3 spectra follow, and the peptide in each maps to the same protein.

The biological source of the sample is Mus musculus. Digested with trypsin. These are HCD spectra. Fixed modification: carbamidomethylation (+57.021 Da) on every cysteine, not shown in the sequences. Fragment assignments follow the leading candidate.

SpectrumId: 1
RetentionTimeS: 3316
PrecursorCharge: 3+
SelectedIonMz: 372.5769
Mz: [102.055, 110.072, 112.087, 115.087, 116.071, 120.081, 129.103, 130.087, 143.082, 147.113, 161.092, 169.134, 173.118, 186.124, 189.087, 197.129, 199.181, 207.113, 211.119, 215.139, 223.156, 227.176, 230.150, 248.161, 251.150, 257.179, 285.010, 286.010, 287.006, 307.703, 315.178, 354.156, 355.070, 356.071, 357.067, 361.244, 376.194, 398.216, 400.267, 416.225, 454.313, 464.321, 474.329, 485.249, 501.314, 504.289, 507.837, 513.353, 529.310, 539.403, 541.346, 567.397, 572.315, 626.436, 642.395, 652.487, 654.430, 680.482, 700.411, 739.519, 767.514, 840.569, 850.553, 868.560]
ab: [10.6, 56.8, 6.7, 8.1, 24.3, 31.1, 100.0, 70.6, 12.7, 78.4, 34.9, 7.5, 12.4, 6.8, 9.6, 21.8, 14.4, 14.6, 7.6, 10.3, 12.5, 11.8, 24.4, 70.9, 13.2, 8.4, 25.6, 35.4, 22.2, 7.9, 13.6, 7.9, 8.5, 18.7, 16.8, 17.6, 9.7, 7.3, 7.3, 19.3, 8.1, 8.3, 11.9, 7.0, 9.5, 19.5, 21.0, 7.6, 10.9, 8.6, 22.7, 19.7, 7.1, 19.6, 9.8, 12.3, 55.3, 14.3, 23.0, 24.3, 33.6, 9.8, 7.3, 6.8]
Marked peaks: y1 +K 147.113, y2 +T 248.161, y3 +L 361.244, y4 +L 474.329, y8^2+ 464.321, y9^2+ +S 507.837, b2 +TS 189.087, b4 +AR 416.225, b5 +I 529.310, b6 +L 642.395, b8 +LL 868.560, y1-H2O 129.103, y1-NH3 130.087, y2-H2O 230.150, y2-NH3^2+ 116.071, b4-H2O 398.216, b8-H2O 850.553, a2 161.092, a5 501.314, a8 840.569, internal-SAR 315.178, internal-ARIL 454.313, immonium R-NH3 112.087
Proposed sequence: TSARILLLTK [very high]

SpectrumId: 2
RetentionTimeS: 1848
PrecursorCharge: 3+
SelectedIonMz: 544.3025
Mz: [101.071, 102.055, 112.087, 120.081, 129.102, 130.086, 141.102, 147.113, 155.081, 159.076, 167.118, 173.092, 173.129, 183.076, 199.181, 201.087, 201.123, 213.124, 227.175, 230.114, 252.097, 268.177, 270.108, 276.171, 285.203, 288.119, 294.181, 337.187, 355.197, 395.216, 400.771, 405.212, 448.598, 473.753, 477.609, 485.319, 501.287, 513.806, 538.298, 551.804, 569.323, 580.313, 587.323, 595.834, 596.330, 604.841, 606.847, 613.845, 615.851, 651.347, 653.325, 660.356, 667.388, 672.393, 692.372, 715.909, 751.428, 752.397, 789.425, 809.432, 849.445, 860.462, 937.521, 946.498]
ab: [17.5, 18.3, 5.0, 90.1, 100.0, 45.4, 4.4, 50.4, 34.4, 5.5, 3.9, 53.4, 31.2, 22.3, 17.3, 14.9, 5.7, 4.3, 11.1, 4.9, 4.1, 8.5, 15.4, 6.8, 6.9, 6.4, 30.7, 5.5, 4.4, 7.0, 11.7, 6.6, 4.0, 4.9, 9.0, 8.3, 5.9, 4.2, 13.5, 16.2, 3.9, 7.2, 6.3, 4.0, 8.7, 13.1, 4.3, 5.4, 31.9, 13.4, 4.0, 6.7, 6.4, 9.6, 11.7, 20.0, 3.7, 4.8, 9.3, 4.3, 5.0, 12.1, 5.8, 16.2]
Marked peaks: y1 +K 147.113, y2 +F 294.181, y5 +GTQ 580.313, y6 +A 651.347, y7 +T 752.397, y8 +P 849.445, y9 +P 946.498, y9^2+ 473.753, y10^2+ +R 551.804, y11^2+ +K 615.851, y12^2+ +L 672.393, y12^3+ 448.598, y13^2+ +S 715.909, y13^3+ 477.609, y14^2+ +A 751.428, y14^3+ 501.287, b2 +EA 201.087, b3 +S 288.119, y1-H2O 129.102, y1-NH3 130.086, y2-H2O 276.171, y3-NH3 405.212, y11-H2O^2+ 606.847, b2-H2O 183.076, b3-H2O 270.108, b6-H2O 667.388, b12-H2O^2+ 596.330, b13-H2O^2+ 660.356, a1 102.055, a2 173.092, p-H2O^3+ 538.298, internal-AS 159.076, internal-SL-CO 173.129, internal-SL 201.123, internal-TQ 230.114, internal-KR 285.203, internal-SLKR 485.319, immonium Q 101.071, immonium R-NH3 112.087, immonium F 120.081
Proposed sequence: EASLKRPPTAGTQFK [very high]

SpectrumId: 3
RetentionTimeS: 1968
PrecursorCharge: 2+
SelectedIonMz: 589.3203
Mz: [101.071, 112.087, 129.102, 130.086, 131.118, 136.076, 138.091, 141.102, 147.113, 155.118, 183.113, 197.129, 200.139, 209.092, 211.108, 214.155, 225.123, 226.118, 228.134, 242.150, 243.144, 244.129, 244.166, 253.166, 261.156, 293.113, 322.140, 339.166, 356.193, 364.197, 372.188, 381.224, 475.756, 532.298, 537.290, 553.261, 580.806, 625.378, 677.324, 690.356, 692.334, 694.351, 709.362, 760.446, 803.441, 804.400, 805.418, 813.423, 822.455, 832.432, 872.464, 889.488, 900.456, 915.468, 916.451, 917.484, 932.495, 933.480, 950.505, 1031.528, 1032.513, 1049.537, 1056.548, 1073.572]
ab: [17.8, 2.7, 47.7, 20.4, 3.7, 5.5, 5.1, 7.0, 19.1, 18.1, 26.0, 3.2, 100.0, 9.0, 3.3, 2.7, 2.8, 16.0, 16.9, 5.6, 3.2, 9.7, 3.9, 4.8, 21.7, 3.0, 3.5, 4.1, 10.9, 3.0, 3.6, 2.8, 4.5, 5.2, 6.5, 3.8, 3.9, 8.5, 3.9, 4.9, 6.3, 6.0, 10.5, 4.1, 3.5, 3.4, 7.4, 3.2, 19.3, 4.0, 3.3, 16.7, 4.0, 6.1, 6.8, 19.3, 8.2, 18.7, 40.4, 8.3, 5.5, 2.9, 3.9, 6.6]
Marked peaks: y1 +K 147.113, y2 +N 261.156, y4 +YE 553.261, y5 +R 709.362, y7 +QL 950.505, y7^2+ 475.756, y8^2+ +L 532.298, b2 +NL 228.134, b3 +Q 356.193, b5 +LR 625.378, b7 +YE 917.484, b8 +N 1031.528, y1-H2O 129.102, y1-NH3 130.086, y2-H2O 243.144, y2-NH3 244.129, y3-H2O 372.188, y5-NH3 692.334, y6-NH3 805.418, y7-H2O 932.495, y7-NH3 933.480, b2-NH3 211.108, b3-NH3 339.166, b7-NH3 900.456, a2 200.139, a7 889.488, p-NH3^2+ 580.806, internal-LQ-CO 214.155, internal-LQ 242.150, internal-YE 293.113, immonium Q 101.071, immonium R-NH3 112.087, immonium Y 136.076
Proposed sequence: NLQLRYENK [very high]

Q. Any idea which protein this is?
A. Unconventional myosin-Ia (Myo1a, O88329).

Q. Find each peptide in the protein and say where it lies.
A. NLQLRYENK (27-35), EASLKRPPTAGTQFK (554-568), TSARILLLTK (909-918).

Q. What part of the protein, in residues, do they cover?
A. Sequence coverage is 3% (34 of 1043 residues).